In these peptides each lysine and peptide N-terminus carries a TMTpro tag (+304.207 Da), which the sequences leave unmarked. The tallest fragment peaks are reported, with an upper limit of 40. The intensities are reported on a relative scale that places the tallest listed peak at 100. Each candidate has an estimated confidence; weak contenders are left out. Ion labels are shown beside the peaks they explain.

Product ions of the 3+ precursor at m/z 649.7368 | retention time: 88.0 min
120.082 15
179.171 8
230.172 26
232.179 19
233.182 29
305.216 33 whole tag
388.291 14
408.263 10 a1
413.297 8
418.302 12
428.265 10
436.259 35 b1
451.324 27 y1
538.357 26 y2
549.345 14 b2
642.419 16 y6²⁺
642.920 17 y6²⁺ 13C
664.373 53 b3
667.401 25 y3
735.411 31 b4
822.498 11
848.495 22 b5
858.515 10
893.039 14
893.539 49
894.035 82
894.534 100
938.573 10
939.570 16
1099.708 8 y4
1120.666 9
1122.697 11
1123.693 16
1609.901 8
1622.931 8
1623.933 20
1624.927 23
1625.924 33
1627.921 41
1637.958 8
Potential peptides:
* MIDAIKESK, 0.99
PTMs: only the fixed ones; Formula: C68[13C]21H154N14[15N]6O24S; Error: +9.9 ppm; Backbone bonds with an ion: 8 of 8

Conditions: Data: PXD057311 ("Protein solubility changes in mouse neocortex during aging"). Species sampled: Mus musculus. Sample details: run type: fraction series; material: neocortex; fraction: basic pH fraction 20. Proteins were digested with trypsin. MS2 spectra: HCD, acquired on Orbitrap Exploris 480.